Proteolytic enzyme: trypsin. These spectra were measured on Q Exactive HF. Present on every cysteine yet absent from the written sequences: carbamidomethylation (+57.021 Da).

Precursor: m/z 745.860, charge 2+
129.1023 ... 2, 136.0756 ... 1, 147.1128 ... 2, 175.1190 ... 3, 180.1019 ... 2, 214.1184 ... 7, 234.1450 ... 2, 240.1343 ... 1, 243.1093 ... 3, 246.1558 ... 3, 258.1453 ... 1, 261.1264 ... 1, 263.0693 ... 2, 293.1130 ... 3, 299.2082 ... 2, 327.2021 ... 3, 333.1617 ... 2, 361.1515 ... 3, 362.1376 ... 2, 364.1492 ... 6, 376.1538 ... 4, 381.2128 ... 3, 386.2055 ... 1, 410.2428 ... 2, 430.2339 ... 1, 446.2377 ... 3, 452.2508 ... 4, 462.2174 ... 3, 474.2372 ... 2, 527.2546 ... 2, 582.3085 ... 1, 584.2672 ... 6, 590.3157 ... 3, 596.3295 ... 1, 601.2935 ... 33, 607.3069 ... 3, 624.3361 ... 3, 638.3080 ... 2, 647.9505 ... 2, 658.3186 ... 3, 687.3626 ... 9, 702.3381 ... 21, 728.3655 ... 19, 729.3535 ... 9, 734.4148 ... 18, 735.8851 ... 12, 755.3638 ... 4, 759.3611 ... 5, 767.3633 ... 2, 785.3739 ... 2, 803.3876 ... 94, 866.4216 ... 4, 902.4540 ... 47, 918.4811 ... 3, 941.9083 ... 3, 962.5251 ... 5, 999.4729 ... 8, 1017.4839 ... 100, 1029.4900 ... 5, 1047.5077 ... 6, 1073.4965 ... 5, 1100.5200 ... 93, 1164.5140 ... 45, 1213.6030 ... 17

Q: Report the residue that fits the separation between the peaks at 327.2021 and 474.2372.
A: The peaks are 147.0351 apart, matching methionine (M) with oxidation with residue mass 147.0354.

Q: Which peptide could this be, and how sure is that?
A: GGVIM[Oxidation]DVTTPEEAR [0.99]

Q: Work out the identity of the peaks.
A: 1017.4839 -> y9 | 803.3876 -> y7 | 1100.5200 -> y10-CH4SO | 902.4540 -> y8 | 1164.5140 -> y10 | 601.2935 -> y5 | 702.3381 -> y6 | 1213.6030 -> y11-CH4SO | 999.4729 -> y9-H2O | 214.1184 -> b3 | 584.2672 -> y5-NH3 | 376.1538 -> IM[Oxidation]D internal | 175.1190 -> y1 | 624.3361 -> b7-CH4SO | 246.1558 -> y2 | 327.2021 -> b4 | 299.2082 -> a4 | 263.0693 -> M[Oxidation]D internal | 785.3739 -> y7-H2O | 474.2372 -> b5 | 362.1376 -> M[Oxidation]DV internal | 261.1264 -> IM[Oxidation] internal

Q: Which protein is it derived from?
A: pyridoxal 5'-phosphate synthase (glutamine hydrolyzing) (PPAR00522_LOCUS1067, A0A7S0UN04, Polytomella parva), residues 22 to 35.

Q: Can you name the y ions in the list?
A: y1, y2, y5, y6, y7, y8, y9 and y10.

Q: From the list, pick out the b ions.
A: b3, b4 and b5.

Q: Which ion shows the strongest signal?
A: The peak at m/z 1017.4839 comes from y9, that is, the last 9 residues (DVTTPEEAR), charge 1+.